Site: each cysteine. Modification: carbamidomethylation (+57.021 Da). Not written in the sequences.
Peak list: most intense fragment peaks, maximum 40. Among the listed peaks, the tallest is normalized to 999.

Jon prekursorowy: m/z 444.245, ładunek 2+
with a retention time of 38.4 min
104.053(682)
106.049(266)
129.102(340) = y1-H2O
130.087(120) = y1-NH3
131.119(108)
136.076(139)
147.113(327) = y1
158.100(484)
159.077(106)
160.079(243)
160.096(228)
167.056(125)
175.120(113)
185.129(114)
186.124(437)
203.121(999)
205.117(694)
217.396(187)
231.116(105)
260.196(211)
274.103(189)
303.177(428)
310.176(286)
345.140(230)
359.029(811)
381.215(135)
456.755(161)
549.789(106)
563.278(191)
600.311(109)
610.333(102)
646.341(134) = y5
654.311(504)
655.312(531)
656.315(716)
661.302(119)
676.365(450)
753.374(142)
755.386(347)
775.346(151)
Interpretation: LQLEQEK
Probability correct: 0.45
Also possible: IQELQEK (prob. 0.15); QIEEQIK (prob. 0.15); something unlisted (prob. 0.25)
More than one peptide fits the precursor and some of the fragments.
Observed mass: 886.475 Da

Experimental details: Taxonomy: Homo sapiens. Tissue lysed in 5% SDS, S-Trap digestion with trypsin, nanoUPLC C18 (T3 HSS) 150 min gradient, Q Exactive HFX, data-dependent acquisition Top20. The enzyme used for digestion was trypsin. The data were collected using HCD fragmentation.